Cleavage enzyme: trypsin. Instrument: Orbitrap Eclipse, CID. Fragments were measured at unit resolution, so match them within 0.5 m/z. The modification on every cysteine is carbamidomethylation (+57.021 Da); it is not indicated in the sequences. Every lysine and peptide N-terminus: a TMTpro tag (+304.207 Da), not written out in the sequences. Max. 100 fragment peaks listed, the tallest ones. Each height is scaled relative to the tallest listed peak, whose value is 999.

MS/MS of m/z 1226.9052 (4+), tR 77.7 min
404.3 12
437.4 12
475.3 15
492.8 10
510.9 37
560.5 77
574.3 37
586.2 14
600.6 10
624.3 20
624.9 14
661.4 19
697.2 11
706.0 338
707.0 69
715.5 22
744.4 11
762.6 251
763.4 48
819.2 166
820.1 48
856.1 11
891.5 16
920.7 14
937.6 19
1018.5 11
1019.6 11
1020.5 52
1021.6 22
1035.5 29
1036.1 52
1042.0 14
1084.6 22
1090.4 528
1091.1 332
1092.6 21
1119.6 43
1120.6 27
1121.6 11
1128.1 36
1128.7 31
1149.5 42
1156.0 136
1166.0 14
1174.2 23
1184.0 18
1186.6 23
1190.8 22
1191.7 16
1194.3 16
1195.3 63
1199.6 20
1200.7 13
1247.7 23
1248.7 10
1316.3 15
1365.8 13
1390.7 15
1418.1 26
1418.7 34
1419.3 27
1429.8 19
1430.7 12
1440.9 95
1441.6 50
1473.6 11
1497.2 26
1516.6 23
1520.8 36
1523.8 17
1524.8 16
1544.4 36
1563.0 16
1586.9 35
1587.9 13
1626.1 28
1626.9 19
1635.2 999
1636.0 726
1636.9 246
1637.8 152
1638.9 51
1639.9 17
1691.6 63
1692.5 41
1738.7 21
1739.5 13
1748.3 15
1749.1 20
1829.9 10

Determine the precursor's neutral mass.
4903.592 Da, obtained as 4 × (m/z − 1.00728).

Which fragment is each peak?
y26++ = 1635.2; y26+++ = 1090.4; b10++ = 706.0; b5+ or b11++ = 762.6; b12++ = 819.2; b32+++ = 1440.9; y27++ = 1691.6; b7+ = 1020.5; b8+ = 1119.6; b3+ = 574.3; y27+++ = 1128.1; y18++ = 1035.5; b8+ isotope = 1120.6; b9+ = 1247.7; b22++ = 1516.6; b7+ isotope = 1021.6; y9+ = 1190.8; y12++ = 715.5; y9+ isotope = 1191.7; b9+ isotope = 1248.7

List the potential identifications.
VAVSTEEVQYLIPPESQVEKPVAEDEPAAGDKPAAAEQ 99%